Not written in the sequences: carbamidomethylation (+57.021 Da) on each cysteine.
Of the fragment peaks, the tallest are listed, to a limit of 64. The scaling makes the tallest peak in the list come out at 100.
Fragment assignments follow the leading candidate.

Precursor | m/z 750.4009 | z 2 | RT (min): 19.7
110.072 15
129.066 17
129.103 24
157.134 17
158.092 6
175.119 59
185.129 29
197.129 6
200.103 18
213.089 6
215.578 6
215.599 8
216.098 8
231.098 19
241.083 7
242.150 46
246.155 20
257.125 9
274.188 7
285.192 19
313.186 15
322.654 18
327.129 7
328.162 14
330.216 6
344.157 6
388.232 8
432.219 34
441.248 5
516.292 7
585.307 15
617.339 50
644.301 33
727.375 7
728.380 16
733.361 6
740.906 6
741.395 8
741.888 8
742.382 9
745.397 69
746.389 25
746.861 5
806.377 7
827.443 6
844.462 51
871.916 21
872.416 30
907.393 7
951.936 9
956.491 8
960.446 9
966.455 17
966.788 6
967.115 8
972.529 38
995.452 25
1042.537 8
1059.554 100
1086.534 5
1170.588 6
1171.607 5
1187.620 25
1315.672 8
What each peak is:
m/z 175.119: y(1)
m/z 274.188: y(2)
m/z 388.232: y(3)
m/z 516.292: y(4)
m/z 617.339: y(5)
m/z 745.397: y(6)
m/z 844.462: y(7)
m/z 972.529: y(8)
m/z 1059.554: y(9)
m/z 1187.620: y(10)
m/z 1315.672: y(12)
m/z 185.129: b(2)
m/z 242.150: b(3)
m/z 313.186: b(4)
m/z 441.248: b(5)
m/z 158.092: y(1)-17
m/z 727.375: y(6)-18
m/z 728.380: y(6)-17
m/z 827.443: y(7)-17
m/z 1042.537: y(9)-17
m/z 1170.588: y(10)-17
m/z 585.307: y(10)-18^2
m/z 157.134: a(2)
m/z 285.192: a(4)
m/z 741.395: precursor-18^2
m/z 741.888: precursor-17^2
m/z 129.066: int(AG)
m/z 200.103: int(AQ)
m/z 216.098: int(QS)
m/z 257.125: int(GAQ)
m/z 328.162: int(AGAQ)
m/z 344.157: int(QSQ)
Rank 1: LAGAQSQVQTQNVR
Match confidence: secure
Mass error: +1.4 ppm
Matched intensity: 63%
Source protein: histidine kinase (FRAAL0487, Q0RTD9)
Order not shown by the fragments: L1-A2

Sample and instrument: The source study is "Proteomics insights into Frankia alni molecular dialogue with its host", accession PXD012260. The sample comes from Frankia alni ACN14a. The sample: strain: ACN14a. Protease: trypsin. Run on Q Exactive.